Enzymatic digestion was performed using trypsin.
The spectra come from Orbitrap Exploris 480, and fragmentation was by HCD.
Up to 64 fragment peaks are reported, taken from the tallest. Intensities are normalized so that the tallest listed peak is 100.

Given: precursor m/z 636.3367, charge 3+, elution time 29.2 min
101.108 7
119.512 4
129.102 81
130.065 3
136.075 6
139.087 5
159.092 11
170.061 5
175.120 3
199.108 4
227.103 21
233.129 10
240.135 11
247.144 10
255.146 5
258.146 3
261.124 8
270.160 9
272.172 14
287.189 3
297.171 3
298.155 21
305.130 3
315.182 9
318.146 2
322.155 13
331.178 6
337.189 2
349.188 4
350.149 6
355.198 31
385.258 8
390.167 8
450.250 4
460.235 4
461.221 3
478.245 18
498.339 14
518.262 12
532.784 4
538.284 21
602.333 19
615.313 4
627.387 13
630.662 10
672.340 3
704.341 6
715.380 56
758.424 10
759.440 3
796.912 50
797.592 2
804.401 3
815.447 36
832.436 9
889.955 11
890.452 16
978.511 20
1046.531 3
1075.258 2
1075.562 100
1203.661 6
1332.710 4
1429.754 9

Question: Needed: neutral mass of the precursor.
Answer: First m/z − 1.00728, then × 3: 1905.988 Da.

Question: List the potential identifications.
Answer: KWYPEKPYGMELIPR, 0.99

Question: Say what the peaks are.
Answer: a1 = 101.11 | immonium Y = 136.08 | immonium W = 159.09 | y1 = 175.12 | int PE-28 = 199.11 | int PE = 227.10 | int YP-28 = 233.13 | int EK-18 = 240.14 | y2-17 = 255.15 | int EK = 258.15 | int YP = 261.12 | y2 = 272.17 | a2 = 287.19 | b2-18 = 297.17 | b2-17 = 298.16 | b2 = 315.18 | int PYG = 318.15 | int WY-28 = 322.16 | int PEK-18 = 337.19 | int WY = 350.15 | int PEK = 355.20 | y3 = 385.26 | int YPE = 390.17 | a3 = 450.25 | b3-18 = 460.24 | b3-17 = 461.22 | b3 = 478.25 | y4 = 498.34 | int YPEK = 518.26 | y9^2 = 538.28 | y10^2 = 602.33 | int PEKPY = 615.31 | y5 = 627.39 | p-17^3 = 630.66 | int PEKPYG = 672.34 | b5 = 704.34 | y12^2 = 715.38 | y6 = 758.42 | y13^2 = 796.91 | y7 = 815.45 | b6 = 832.44 | y14^2 = 889.96 | y14^2 13C = 890.45 | y8 = 978.51 | y9 = 1075.56 | y10 = 1203.66 | y11 = 1332.71 | y12 = 1429.75

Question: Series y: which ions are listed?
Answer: y1, y2, y3, y4, y5, y6, y7, y8, y9, y10, y11, y12, y13 and y14.